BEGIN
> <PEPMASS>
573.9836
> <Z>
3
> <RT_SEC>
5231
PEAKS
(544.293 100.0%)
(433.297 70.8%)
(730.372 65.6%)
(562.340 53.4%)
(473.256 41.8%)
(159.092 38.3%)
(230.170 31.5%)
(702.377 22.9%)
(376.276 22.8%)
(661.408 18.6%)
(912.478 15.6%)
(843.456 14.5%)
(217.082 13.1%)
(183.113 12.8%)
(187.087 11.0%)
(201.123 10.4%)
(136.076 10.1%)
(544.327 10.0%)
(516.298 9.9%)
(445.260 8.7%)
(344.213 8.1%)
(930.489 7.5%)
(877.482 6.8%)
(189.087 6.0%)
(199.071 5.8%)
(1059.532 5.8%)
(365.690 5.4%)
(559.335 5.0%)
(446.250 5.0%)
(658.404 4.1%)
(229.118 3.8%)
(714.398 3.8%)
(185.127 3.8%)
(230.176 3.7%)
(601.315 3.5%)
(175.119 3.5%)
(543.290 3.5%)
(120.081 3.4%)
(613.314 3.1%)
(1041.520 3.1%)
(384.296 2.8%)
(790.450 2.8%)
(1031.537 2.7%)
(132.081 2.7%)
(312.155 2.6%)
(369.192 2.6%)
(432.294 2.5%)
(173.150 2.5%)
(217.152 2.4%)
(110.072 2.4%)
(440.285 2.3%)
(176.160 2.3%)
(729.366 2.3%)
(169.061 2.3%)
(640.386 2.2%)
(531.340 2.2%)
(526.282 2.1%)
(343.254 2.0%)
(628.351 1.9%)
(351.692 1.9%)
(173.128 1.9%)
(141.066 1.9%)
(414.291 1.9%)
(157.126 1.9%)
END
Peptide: (+229.16)-NEAWLSEVEGK(+229.16)
P(correct): 99%
Molecular formula: C71[13C]8H124N16[15N]2O24
Calculated mass: 1718.9245 Da
Precursor mass error: +2.6 ppm
Matched intensity: 85%
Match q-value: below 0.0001
Source protein: Formin-binding protein 1-like (FNBP1L, Q5T0N5)
Location: 468-478
Protein's organism: Homo sapiens
Neutral mass: 1718.929 Da
Residues whose order the peaks leave open: none
What each peak is:
544.293,b_3
433.297,y_2
730.372,b_4
562.340,y_3
473.256,b_2
159.092,imm(W)
230.170,intact tag
702.377,a_4
376.276,y_1
661.408,y_4
912.478,b_6-H2O
843.456,b_5
217.082,int. SE
183.113,int. LS-H2O
201.123,int. LS
544.327,y_3-H2O
516.298,a_3
445.260,a_2
344.213,b_1
930.489,b_6
877.482,y_6
189.087,int. SE-CO
199.071,int. SE-H2O
1059.532,b_7
229.118,int. EV
1041.520,b_7-H2O
790.450,y_5
1031.537,a_7
217.152,y_2 2+
526.282,b_3-H2O
173.128,int. LS-CO

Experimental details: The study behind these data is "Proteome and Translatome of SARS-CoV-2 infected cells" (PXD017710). This sample is of Homo sapiens origin. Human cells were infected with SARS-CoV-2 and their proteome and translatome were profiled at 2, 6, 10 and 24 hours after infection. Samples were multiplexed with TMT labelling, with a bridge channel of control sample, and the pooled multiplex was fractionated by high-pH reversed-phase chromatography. Cleavage enzyme: trypsin. The fragmentation method was HCD, and the measurements were made on Q Exactive HF.